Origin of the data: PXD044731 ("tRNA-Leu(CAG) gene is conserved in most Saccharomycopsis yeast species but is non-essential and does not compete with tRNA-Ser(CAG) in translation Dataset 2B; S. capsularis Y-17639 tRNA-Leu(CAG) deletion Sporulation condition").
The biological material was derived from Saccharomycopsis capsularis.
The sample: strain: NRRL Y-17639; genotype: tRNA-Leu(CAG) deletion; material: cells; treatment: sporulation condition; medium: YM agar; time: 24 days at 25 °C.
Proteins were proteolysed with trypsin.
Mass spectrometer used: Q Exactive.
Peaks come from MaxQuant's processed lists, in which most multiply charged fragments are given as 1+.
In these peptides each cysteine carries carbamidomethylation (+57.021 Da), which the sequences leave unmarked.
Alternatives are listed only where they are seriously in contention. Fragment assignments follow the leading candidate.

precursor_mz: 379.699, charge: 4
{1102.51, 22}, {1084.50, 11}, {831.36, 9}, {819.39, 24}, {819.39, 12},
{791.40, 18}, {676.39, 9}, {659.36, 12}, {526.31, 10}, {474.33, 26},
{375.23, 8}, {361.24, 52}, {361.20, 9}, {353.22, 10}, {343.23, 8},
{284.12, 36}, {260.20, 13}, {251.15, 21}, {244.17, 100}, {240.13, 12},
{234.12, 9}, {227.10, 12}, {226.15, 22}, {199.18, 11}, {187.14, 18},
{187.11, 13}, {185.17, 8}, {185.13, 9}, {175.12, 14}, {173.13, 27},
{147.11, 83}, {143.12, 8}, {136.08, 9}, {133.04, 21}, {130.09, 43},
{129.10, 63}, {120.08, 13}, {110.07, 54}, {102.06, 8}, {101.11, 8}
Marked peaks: 101.11 [imm(K)], 102.06 [imm(E)], 110.07 [imm(H)], 129.10 [y1-H2O+], 130.09 [y1-NH3+], 133.04 [imm(C(cam))], 147.11 [y1+], 226.15 [y2-H2O+], 227.10 [internal PE], 244.17 [y2+], 251.15 [internal IH], 284.12 [internal PEG], 343.23 [y3+], 659.36 [b6+], 791.40 [a7+], 819.39 [b7+], 1084.50 [b10-H2O+], 1102.51 [b10+]
Ranked matches:
1) ASIHLHCPEGAVPK (90%)
Mods: only the fixed ones; Theoretical neutral mass: 1514.7664 Da; Intensity explained: 65%; Backbone bonds with an ion: 6 of 13